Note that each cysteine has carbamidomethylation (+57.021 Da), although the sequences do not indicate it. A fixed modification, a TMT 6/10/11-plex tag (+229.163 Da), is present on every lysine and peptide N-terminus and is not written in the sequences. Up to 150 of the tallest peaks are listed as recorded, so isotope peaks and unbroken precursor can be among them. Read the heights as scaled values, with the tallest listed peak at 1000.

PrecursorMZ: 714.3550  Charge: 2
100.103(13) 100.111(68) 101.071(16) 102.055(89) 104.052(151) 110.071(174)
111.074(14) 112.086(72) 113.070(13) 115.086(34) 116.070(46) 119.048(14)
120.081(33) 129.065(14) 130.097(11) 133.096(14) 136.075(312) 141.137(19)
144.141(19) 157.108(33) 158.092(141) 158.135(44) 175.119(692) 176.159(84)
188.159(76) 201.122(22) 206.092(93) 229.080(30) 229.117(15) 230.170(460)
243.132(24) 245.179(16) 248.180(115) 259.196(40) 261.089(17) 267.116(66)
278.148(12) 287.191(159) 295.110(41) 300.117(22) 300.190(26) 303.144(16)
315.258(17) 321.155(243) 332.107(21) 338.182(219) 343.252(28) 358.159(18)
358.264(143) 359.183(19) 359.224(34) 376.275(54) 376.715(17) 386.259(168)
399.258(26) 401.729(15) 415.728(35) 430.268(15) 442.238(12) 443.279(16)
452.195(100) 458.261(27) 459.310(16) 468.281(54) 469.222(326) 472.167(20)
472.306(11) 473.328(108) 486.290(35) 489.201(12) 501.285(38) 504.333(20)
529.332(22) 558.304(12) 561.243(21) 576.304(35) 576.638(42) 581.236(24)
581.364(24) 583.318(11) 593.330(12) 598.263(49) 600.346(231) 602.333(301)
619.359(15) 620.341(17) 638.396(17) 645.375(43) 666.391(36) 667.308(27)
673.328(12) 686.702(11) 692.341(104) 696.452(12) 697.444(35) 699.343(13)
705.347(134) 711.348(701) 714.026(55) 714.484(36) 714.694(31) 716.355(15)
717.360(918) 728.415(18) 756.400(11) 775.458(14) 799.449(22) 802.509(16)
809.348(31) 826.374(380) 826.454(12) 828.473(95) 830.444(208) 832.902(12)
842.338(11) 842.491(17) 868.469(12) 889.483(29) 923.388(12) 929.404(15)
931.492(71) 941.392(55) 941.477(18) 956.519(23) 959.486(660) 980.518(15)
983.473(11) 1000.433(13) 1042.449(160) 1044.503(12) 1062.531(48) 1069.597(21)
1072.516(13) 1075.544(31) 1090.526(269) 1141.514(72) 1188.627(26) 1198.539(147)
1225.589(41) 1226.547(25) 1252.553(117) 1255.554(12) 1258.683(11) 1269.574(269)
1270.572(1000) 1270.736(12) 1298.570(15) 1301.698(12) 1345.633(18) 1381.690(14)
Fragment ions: [(102.055, "imm(E)"), (104.052, "imm(M)"), (112.086, "imm(R-NH3)"), (136.075, "imm(Y)"), (157.108, "y1-H2O"), (158.092, "y1-NH3"), (175.119, "y1"), (201.122, "internal VT"), (229.117, "internal DI"), (230.170, "tag ion"), (243.132, "internal IE"), (259.196, "a1"), (261.089, "internal EM"), (267.116, "internal MY-CO"), (287.191, "b1"), (295.110, "internal MY"), (321.155, "y2-NH3"), (332.107, "internal TDD"), (338.182, "y2"), (358.159, "internal DIE"), (358.264, "a2"), (386.259, "b2"), (452.195, "y3-NH3"), (459.310, "a3"), (469.222, "y3"), (489.201, "internal DIEM"), (581.236, "y4-NH3"), (598.263, "y4"), (602.333, "b4"), (699.343, "b5-H2O"), (705.347, "precursor-H2O 2+"), (711.348, "y5"), (717.360, "b5"), (809.348, "y6-NH3"), (826.374, "y6"), (830.444, "b6"), (923.388, "y7-H2O"), (931.492, "a7"), (941.477, "b7-H2O"), (959.486, "b7"), (1042.449, "y8"), (1062.531, "a8"), (1072.516, "b8-H2O"), (1090.526, "b8"), (1141.514, "y9")]
Proposed sequence: GVTDDIEMYR (secure, 99%)
Molecular formula: C58[13C]4H99N14[15N]O21S | Theoretical neutral mass: 1426.6965 Da | Error: -0.8 ppm | Explained intensity: 62% | Backbone bonds with an ion: 8 of 9 | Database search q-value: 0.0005 | Species: Nematostella vectensis | Residues whose order the peaks leave open: T3-D4

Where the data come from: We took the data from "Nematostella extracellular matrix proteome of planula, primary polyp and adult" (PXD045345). The sample originates from Nematostella vectensis. Sample conditions: material: decellularized mesoglea (extracellular matrix). Digestion was done with trypsin. The instrument was Q Exactive.